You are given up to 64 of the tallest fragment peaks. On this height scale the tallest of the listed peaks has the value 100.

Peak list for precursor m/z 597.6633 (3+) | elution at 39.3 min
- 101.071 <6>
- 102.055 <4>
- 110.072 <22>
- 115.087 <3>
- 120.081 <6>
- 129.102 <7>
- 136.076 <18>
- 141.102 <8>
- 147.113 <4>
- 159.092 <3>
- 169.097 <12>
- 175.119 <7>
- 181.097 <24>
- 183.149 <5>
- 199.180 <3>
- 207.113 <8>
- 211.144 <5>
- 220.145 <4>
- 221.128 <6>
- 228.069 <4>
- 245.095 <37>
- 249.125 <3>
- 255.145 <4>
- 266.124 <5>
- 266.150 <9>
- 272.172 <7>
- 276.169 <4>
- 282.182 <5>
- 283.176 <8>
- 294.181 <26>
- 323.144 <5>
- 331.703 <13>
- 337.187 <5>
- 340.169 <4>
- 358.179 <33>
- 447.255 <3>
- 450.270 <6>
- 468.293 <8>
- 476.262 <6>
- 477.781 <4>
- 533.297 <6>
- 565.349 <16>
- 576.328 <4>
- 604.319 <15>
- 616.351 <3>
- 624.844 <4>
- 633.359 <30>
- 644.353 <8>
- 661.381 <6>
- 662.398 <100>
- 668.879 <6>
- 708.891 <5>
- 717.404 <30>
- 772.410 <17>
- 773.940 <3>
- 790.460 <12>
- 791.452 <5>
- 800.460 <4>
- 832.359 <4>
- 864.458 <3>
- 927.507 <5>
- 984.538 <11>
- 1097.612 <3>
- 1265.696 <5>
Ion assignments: 175.12 = y1+ +R, 272.17 = y2+ +P, 468.29 = y4+ +PV, 565.35 = y5+ +P, 283.18 = y5++, 662.40 = y6+ +P, 331.70 = y6++, 790.46 = y7+ +Q, 927.51 = y8+ +H, 984.54 = y9+ +G, 1097.61 = y10+ +L, 1265.70 = y12+ +PA, 633.36 = y12++, 668.88 = y13++ +A, 717.40 = y14++ +P, 773.94 = y15++ +L, 245.10 = b2+ +M(+15.99)P, 358.18 = b3+ +L, 864.46 = b9+, 255.15 = y2-NH3+, 624.84 = y12-NH3++, 708.89 = y14-NH3++, 181.10 = b2-CH4SO+, 294.18 = b3-CH4SO+, 340.17 = b3-H2O+, 800.46 = b9-CH4SO+, 576.33 = p-CH4SO+++, 141.10 = internal-PA-CO, 169.10 = internal-PA, 183.15 = internal-PL-CO, 211.14 = internal-PL, 266.12 = internal-HQ, 266.15 = internal-PAP, 282.18 = internal-LPA, 323.14 = internal-GHQ, 337.19 = internal-PAPA, 450.27 = internal-PAPAL, 476.26 = internal-PALGH, 604.32 = internal-PALGHQ, 101.07 = immonium Q, 110.07 = immonium H
Hits:
- M(+15.99)PLPAPALGHQPPPVPR (prob. 99%)
Modifications: oxidation on M1
Formula: C82H131N23O20S
Mass error: +1.1 ppm
Bond coverage: 13 of 16
Species: Mus musculus
Order not shown by the fragments: M1-P2, P6-A7, P14-V15

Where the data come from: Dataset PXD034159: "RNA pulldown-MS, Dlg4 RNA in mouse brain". Derived from Mus musculus. Experimental condition: material: brain lysate; extract: RNA pulldown eluate (biotin elution). The digest was prepared with trypsin. Mass spectrometer: Q Exactive HF.